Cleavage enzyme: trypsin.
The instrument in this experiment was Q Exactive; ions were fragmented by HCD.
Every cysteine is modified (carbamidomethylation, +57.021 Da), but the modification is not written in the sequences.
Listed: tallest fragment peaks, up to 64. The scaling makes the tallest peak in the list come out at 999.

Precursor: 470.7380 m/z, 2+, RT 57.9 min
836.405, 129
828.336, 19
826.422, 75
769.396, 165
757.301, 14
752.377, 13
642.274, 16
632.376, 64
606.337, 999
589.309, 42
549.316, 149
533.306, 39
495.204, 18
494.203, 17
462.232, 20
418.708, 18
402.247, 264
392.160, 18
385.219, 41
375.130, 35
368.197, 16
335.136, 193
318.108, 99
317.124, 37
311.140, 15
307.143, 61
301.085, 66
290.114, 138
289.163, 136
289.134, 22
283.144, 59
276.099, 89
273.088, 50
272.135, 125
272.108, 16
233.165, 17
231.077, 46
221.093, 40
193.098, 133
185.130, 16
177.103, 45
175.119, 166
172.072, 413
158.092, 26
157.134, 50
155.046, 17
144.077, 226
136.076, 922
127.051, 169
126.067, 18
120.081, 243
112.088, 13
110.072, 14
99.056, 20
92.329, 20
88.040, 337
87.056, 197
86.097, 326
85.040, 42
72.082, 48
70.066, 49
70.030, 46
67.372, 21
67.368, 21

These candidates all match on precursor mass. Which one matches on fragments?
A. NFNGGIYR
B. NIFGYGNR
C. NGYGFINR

C, sequence NGYGFINR.

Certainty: near certain
Interpreted peaks:
86.097  imm. L/I
87.056  a1+
112.088  imm. R-NH3
120.081  imm. F
136.076  imm. Y
144.077  a2+
155.046  b2-NH3+
158.092  y1-NH3+
172.072  b2+
175.119  y1+
193.098  internal-GY-CO
221.093  internal-GY
272.135  y2-NH3+
289.163  y2+
307.143  a3+
317.124  b3-H2O+
318.108  b3-NH3+
335.136  b3+
375.130  b4-NH3+
385.219  y3-NH3+
392.160  b4+
402.247  y3+
549.316  y4+
589.309  y5-NH3+
606.337  y5+
752.377  y6-NH3+
769.396  y6+
826.422  y7+